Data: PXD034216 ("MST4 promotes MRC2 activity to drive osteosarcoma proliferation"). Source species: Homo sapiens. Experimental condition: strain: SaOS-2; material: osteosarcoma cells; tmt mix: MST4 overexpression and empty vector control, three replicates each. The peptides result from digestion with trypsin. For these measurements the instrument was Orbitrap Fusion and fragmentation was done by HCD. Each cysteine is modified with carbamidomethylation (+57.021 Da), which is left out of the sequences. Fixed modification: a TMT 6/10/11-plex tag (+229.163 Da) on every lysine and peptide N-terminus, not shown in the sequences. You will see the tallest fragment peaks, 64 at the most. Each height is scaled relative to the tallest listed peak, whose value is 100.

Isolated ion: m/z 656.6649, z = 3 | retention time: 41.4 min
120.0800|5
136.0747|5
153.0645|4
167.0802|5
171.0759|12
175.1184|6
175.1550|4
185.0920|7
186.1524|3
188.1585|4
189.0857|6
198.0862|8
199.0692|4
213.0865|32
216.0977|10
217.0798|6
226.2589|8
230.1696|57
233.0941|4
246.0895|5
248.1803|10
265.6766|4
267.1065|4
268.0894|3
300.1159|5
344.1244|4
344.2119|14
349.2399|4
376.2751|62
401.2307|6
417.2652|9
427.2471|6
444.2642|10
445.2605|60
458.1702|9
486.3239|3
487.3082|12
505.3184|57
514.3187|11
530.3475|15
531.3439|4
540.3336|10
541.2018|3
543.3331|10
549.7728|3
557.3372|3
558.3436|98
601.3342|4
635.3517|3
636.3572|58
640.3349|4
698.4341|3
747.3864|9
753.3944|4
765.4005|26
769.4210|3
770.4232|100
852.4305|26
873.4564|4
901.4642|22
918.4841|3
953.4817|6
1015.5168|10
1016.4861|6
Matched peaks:
376.28,y_1 +K
505.32,y_2 +E
636.36,y_3 +M
765.40,y_4 +E
852.43,y_5 +S
953.48,y_6 +T
344.21,b_1 +N
445.26,b_2 +T
558.34,b_3 +L
770.42,b_5 +PD
901.46,b_6 +M
487.31,y_2-H2O
747.39,y_4-H2O
427.25,b_2-H2O
540.33,b_3-H2O
753.39,b_5-NH3
417.27,a_2
530.35,a_3
171.08,internal TS-H2O
185.09,internal PD-CO
189.09,internal TS
198.09,internal NT-H2O
199.07,internal SE-H2O
213.09,internal PD
216.10,internal NT
217.08,internal SE
246.09,internal MN
344.12,internal PDM
458.17,internal PDMN
230.17,whole tag
Suggested sequence: NTLPDMNTSEMEK (99%)
Calculated mass: 1966.9746 Da
Intensity explained: 81%
Bonds covered: 11 of 12
From protein: TBC1 domain family member 4 (TBC1D4, O60343)
Position in protein: 1146-1158
Measured neutral mass: 1966.973 Da